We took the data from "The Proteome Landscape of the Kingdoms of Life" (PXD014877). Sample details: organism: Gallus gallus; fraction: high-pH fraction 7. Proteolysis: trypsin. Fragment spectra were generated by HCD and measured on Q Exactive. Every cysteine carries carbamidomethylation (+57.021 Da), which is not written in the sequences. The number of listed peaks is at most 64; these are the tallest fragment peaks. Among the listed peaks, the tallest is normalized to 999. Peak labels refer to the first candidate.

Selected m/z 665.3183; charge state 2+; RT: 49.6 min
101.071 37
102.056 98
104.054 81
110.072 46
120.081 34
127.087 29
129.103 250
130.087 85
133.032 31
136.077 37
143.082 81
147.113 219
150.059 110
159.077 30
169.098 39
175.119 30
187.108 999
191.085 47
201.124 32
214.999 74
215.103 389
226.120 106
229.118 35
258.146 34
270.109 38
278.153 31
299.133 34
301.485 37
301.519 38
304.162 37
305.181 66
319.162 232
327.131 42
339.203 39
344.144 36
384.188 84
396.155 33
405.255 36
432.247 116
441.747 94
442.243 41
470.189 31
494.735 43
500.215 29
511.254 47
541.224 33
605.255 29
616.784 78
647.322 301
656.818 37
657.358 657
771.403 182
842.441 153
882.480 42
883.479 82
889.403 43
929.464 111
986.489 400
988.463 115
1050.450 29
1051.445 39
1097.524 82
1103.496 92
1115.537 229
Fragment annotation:
ion	m/z
imm(Q)	101.071
imm(E)	102.056
y1-H2O	129.103
y1-NH3	130.087
y1	147.113
int SA	159.077
a2	187.108
int VE-CO	201.124
b2	215.103
int PQ	226.120
int VE	229.118
y3	319.162
int PQI	339.203
b3	344.144
y4	432.247
b5-H2O	470.189
int PQIGD	511.254
b6-H2O	541.224
y6	657.358
y7	771.403
y8	842.441
y9	929.464
y10	986.489
y11-H2O	1097.524
y11	1115.537
Putative peptide: DVEGSANPQIGDK (confident, 99%)
Modified residues: none
Chemical formula: C54H88N16O23
Monoisotopic mass: 1328.6208 Da
Mass error: +0.9 ppm
Neutral mass: 1328.622 Da